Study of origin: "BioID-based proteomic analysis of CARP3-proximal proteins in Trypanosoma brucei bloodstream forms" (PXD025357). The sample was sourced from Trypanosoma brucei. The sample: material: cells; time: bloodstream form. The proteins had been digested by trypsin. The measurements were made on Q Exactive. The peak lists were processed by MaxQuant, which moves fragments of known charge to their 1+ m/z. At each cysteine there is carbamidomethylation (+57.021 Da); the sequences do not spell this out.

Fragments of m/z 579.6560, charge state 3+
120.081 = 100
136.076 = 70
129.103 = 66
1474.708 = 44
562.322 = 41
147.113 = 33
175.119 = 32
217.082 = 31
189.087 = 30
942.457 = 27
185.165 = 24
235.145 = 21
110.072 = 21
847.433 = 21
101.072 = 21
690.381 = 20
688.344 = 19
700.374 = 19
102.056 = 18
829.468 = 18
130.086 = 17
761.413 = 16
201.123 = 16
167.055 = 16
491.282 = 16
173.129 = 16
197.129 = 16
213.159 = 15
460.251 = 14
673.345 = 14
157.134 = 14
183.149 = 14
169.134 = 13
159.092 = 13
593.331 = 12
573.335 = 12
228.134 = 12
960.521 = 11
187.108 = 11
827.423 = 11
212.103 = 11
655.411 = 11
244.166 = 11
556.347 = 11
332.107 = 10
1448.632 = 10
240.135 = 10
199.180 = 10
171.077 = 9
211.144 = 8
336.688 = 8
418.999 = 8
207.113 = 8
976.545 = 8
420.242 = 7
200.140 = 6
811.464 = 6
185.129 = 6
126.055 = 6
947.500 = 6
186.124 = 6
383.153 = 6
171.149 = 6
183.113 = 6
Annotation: y1+ +K 147.11 | y4+ +SSV 420.24 | y5+ +A 491.28 | y6+ +A 562.32 | y7+ +Q 690.38 | y8+ +A 761.41 | b5+ 556.35 | b6+ +V 655.41 | b8+ +SS 829.47 | b9+ +F 976.55 | y1-H2O+ 129.10 | y1-NH3+ 130.09 | y7-NH3+ 673.35 | y7-H2O++ 336.69 | b8-H2O+ 811.46 | imm(Q) 101.07 | imm(F) 120.08
Sequence: KSVLQVSSFAQAASSVK, probability 0.99
Calculated monoisotopic mass: 1735.9468 Da
Explained intensity: 36%
Backbone bonds with an ion: 9 of 16
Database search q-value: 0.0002
From protein: Paraflagellar rod component (Tb10.6k15.0140, Q389W3)
Location: 313-329
Protein's organism: Trypanosoma brucei